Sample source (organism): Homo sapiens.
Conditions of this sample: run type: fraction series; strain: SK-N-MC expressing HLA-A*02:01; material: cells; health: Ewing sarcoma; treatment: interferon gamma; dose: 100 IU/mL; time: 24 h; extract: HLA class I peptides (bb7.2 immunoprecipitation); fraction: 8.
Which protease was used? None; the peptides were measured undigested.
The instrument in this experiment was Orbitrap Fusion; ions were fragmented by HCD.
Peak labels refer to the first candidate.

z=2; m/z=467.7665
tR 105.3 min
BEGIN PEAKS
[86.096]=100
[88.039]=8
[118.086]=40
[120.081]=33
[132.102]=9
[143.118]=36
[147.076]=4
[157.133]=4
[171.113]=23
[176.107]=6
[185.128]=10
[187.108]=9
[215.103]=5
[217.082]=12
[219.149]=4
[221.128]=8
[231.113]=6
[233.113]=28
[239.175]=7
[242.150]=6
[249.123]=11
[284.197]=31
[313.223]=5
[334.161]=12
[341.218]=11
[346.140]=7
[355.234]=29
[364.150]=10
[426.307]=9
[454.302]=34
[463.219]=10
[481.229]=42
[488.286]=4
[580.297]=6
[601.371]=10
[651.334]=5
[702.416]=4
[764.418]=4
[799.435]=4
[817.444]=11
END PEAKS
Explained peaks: y1 +V at 118.086, y2 +D at 233.113, y3 +T at 334.161, y4 +F at 481.229, y5 +V at 580.297, y6 +A at 651.334, y7 +I at 764.418, b2 +GL at 171.113, b3 +I at 284.197, b4 +A at 355.234, b5 +V at 454.302, b6 +F at 601.371, b7 +T at 702.416, b8 +D at 817.444, y2-H2O at 215.103, y4-H2O at 463.219, b8-H2O at 799.435, a2 at 143.118, a5 at 426.307, int(IA-CO) at 157.133, int(IA) at 185.128, int(TD) at 217.082, int(FT-CO) at 221.128, int(FT-H2O) at 231.113, int(FT) at 249.123, int(FTD-H2O) at 346.140, int(FTD) at 364.150, immonium L/I at 86.096, immonium D at 88.039, immonium F at 120.081
What it could be:
  GLIAVFTDV (0.99)
Modified residues: none | Theoretical neutral mass: 933.5171 Da | Precursor mass error: +1.4 ppm | Share of listed intensity explained: 89% | Cleavages seen: 7 of 8 | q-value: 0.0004 | Precursor neutral mass: 933.518 Da | Residues the ladder does not order: G1-L2